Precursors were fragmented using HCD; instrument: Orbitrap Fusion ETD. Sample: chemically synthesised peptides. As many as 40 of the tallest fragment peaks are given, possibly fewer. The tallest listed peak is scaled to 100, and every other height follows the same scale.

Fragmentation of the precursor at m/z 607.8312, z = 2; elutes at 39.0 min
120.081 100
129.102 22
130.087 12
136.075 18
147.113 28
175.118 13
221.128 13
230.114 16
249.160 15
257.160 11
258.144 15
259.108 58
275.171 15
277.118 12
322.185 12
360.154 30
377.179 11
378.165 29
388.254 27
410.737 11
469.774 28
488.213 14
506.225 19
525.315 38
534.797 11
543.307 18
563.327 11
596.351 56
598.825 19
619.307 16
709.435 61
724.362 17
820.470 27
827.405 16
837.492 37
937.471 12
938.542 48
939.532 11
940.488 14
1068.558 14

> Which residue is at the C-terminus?
K, that is, lysine.

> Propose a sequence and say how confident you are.
[Acetyl]-SFTQLAHLQK, 90%

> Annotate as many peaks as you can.
120.081 [imm. F]; 129.102 [y1-H2O]; 130.087 [y1-NH3]; 147.113 [y1]; 230.114 [internal-TQ]; 257.160 [y2-H2O]; 258.144 [y2-NH3]; 259.108 [b2-H2O]; 275.171 [y2]; 277.118 [b2]; 322.185 [internal-LAH]; 360.154 [b3-H2O]; 377.179 [internal-FTQ]; 378.165 [b3]; 388.254 [y3]; 410.737 [y7-NH3^2]; 469.774 [y8^2]; 488.213 [b4-H2O]; 506.225 [b4]; 525.315 [y4]; 543.307 [y9^2]; 596.351 [y5]; 598.825 [p-H2O^2]; 619.307 [b5]; 709.435 [y6]; 820.470 [y7-NH3]; 827.405 [b7]; 837.492 [y7]; 938.542 [y8]; 939.532 [y8 isotope]; 940.488 [b8]